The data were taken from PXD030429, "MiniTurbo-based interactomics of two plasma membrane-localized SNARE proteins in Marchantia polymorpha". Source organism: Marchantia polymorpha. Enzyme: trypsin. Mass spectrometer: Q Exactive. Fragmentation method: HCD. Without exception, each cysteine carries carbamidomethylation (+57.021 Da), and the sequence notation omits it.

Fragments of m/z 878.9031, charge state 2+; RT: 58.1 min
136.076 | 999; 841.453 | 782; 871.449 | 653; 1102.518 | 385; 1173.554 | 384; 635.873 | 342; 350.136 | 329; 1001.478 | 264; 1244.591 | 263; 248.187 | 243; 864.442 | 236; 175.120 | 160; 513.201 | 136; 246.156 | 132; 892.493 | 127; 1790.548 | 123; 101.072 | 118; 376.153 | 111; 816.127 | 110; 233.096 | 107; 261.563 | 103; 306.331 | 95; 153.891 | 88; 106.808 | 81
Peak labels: y1 175.120; y2 246.156; y8 841.453; y9 1001.478; y10 1102.518; y11 1173.554; y12 1244.591; b3 350.136; b4 513.201; imm Y 136.076
Peptide call: ADYYAATCPNAEAIAR
Probability: 99%
PTMs: only the fixed ones; Chemical formula: C75H113N21O26S; Calculated monoisotopic mass: 1755.7886 Da; Mass error: +1.7 ppm; Matched intensity: 60%; Bond coverage: 8 of 15; Protein: Peroxidase (AXG93_2318s1390, A0A176VQ06); Position in protein: 31-46; Measured neutral mass: 1755.792 Da; Order not fixed by the main ion series: A1-Y3, P9-I14